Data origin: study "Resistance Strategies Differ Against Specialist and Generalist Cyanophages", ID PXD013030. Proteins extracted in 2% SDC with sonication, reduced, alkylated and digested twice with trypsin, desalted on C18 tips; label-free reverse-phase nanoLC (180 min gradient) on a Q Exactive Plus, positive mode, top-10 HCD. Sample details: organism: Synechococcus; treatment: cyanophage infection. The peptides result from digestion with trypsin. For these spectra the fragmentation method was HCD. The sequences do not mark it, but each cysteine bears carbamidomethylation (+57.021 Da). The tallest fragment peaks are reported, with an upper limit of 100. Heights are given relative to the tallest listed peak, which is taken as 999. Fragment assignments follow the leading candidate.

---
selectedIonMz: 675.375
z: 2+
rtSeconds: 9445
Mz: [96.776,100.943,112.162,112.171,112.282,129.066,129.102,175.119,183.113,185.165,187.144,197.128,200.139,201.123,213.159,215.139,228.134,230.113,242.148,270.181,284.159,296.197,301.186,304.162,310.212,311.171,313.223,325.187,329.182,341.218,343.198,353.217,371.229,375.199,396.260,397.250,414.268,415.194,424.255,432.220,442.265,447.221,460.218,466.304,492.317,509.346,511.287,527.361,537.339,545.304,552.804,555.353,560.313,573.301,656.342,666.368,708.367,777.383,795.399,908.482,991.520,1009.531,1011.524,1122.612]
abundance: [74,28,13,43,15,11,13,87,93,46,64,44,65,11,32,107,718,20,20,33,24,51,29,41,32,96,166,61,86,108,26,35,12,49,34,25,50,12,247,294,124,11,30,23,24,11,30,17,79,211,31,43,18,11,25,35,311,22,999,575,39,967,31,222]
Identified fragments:
- 175.119: y1
- 304.162: y2
- 375.199: y3
- 432.220: y4
- 545.304: y5
- 708.367: y6
- 795.399: y7
- 908.482: y8
- 1009.531: y9
- 1122.612: y10
- 129.066: b2
- 228.134: b3
- 341.218: b4
- 442.265: b5
- 555.353: b6
- 415.194: y4-NH3
- 777.383: y7-H2O
- 991.520: y9-H2O
- 552.804: y10-H2O++
- 424.255: b5-H2O
- 537.339: b6-H2O
- 200.139: a3
- 313.223: a4
- 414.268: a5
- 666.368: p-H2O++
- 183.113: int. LS-H2O
- 185.165: int. VI-CO
- 187.144: int. IT-CO
- 197.128: int. IT-H2O
- 201.123: int. LS
- 213.159: int. VI
- 215.139: int. IT
- 242.148: int. LGA
- 270.181: int. GVI
- 371.229: int. GVIT
Top candidate: AGVITLSYLGAER - 0.99
Modified residues: none
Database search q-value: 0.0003
Neutral mass: 1348.735 Da
Stretches of unproven order: A1-G2